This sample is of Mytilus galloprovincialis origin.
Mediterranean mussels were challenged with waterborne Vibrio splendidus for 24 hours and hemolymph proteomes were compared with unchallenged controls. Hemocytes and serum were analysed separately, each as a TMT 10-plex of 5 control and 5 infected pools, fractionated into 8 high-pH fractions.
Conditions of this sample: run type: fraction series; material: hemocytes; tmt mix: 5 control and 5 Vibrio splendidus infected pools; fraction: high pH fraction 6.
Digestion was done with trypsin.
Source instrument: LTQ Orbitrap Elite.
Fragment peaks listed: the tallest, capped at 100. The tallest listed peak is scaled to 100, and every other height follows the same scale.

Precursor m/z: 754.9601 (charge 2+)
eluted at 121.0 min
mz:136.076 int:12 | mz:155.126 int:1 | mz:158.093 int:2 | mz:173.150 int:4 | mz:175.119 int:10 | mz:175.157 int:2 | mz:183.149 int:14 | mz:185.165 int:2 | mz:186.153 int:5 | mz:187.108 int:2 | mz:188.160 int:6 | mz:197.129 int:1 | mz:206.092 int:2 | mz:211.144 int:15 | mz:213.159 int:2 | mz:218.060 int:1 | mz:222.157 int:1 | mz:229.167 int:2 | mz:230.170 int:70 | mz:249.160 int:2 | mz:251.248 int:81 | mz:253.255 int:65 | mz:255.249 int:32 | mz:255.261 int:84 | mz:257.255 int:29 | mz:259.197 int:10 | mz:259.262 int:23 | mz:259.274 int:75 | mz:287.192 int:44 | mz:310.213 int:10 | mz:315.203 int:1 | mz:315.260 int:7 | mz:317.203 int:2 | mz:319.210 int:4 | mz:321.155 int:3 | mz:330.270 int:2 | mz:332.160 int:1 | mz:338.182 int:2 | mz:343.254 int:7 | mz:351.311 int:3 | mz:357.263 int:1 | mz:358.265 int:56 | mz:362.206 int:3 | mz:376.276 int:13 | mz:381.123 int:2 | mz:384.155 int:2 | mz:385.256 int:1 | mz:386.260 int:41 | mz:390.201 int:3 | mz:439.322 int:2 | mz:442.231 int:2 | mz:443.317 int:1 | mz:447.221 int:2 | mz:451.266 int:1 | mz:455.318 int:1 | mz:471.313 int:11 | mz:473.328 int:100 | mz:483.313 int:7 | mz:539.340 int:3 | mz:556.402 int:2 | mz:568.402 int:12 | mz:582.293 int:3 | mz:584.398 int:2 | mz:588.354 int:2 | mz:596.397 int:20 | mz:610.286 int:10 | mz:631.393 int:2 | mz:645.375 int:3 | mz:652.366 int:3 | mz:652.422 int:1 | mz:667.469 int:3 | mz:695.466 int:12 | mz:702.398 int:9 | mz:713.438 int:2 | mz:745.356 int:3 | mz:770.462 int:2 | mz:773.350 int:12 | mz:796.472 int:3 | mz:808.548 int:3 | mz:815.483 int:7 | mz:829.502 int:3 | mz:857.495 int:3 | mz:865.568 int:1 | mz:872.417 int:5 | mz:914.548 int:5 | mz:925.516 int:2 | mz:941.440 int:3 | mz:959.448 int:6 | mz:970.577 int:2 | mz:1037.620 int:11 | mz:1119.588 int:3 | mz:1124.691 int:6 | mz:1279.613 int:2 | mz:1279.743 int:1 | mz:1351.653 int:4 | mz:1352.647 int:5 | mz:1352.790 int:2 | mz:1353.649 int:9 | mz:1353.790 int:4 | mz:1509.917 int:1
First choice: [TMT6plex]-IQIEGSLYK[TMT6plex] (strong)
Molecular formula: C64[13C]8H119N13[15N]2O19
Identified fragments:
- 230.17: cleaved tag
- 358.27: y1-H2O+
- 376.28: y1+
- 136.08: imm. Y
- 471.31: b2+
- 315.26: a1+
- 343.25: b1+
- 857.50: b6+
- 539.34: y2+
- 829.50: a6+
- 796.47: y5+
- 970.58: b7+
- 584.40: b3+
- 713.44: b4+
- 925.52: y6+
- 770.46: b5+
- 556.40: a3+
- 443.32: a2+
- 652.42: y3+
Likely also present: [TMT6plex]-GVPIVLGGDPK[TMT6plex] (2+), giving b2+ 386.26, y2+ 473.33, b3+ 483.31, y3+ 588.35, b4+ 596.40, y4+ 645.38, b5+ 695.47, y5+ 702.40, b6+ 808.55, y6+ 815.48, b7+ 865.57, y7+ 914.55, b9+ 1037.62, y9+ 1124.69